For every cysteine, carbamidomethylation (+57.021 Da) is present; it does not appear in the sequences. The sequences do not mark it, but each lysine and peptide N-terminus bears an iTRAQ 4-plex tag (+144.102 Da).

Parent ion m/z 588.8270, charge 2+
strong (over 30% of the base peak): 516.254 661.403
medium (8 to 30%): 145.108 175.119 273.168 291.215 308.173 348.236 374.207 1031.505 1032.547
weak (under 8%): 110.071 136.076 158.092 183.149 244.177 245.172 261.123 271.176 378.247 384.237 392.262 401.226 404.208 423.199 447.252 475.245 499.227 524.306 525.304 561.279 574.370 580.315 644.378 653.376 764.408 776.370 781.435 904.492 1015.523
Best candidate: QQDPYLLR (99%)
PTMs: only the fixed ones; Calculated monoisotopic mass: 1175.6421 Da; Error: -2.2 ppm; Share of listed intensity explained: 61%; Bonds covered: 5 of 7; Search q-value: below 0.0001; Source protein: Transducin beta-like protein 2 (Tbl2, Q9R099); Location: 311-318; Organism: Mus musculus; Neutral mass: 1175.639 Da
Ion assignments: 175.119: y1, 661.403: y5, 904.492: y7, 273.168: b1, 401.226: b2, 516.254: b3, 776.370: b5, 158.092: y1-NH3, 271.176: y2-NH3, 644.378: y5-NH3, 499.227: b3-NH3, 245.172: a1, 580.315: parent-NH3++, 261.123: int. PY, 374.207: int. PYL, 136.076: Imm-Y, 145.108: intact tag

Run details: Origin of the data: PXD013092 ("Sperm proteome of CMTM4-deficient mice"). Species of origin: Mus musculus. Conditions of this sample: material: sperm; itraq mix: Cmtm4 knockout and wild type. Digestion protease: trypsin. Acquired on Q Exactive.